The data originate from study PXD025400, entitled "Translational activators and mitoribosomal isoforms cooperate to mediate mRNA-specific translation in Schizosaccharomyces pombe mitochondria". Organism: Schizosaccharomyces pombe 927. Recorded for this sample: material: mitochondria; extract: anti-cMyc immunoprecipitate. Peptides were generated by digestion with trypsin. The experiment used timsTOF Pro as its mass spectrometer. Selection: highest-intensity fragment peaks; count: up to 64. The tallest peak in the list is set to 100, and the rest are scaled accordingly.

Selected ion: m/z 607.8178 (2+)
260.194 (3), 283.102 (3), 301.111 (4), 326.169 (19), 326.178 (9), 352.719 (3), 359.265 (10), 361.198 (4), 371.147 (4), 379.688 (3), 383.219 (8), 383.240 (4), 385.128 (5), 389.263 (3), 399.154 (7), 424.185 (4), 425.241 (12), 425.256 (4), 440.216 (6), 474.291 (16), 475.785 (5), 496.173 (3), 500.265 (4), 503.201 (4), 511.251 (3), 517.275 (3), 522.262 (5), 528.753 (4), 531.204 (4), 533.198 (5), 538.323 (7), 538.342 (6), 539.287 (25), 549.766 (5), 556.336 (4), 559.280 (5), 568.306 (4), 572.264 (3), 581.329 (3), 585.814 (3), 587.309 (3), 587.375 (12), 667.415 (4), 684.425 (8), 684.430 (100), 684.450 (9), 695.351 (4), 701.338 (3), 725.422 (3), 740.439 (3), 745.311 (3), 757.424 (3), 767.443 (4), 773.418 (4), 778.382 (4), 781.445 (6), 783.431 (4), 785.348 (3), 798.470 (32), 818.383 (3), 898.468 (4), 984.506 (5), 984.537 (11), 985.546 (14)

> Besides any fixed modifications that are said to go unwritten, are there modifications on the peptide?
No, none.

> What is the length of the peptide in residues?
11 amino acid residues.

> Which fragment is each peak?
[(684.430, "y(6)"), (798.470, "y(7)"), (326.169, "internal-PID"), (474.291, "y(4)"), (587.375, "y(5)"), (425.241, "internal-PIDV"), (984.537, "y(9)"), (359.265, "y(3)"), (538.323, "internal-PIDVL"), (399.154, "b(4)-H2O"), (440.216, "internal-NPID"), (781.445, "y(7)-NH3"), (301.111, "internal-GEN"), (531.204, "b(5)"), (283.102, "internal-GEN-H2O"), (260.194, "y(2)")]

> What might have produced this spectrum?
ETGENPIDVLK
Conf.: high, 99%